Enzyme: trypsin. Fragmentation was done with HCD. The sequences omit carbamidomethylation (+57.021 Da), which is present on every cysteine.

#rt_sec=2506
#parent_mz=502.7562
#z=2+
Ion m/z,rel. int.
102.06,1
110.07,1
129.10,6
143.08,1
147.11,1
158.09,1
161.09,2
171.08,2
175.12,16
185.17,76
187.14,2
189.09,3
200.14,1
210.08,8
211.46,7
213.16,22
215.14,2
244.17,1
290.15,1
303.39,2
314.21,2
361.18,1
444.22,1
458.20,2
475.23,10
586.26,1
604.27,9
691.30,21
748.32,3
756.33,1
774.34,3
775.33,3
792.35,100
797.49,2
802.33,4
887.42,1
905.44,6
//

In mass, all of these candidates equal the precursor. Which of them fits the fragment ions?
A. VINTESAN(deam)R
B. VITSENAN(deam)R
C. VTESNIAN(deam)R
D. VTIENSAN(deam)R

Selected: B, VITSENAN(deam)R.

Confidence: 99%
Interpreted peaks:
m/z 175.12: y1
m/z 290.15: y2
m/z 361.18: y3
m/z 475.23: y4
m/z 604.27: y5
m/z 691.30: y6
m/z 792.35: y7
m/z 905.44: y8
m/z 213.16: b2
m/z 314.21: b3
m/z 158.09: y1-NH3
m/z 458.20: y4-NH3
m/z 586.26: y5-H2O
m/z 774.34: y7-H2O
m/z 887.42: y8-H2O
m/z 444.22: y8-H2O(2+)
m/z 185.17: a2
m/z 161.09: int TS-CO
m/z 171.08: int TS-H2O
m/z 187.14: int IT-CO
m/z 189.09: int TS
m/z 215.14: int IT
m/z 102.06: E immonium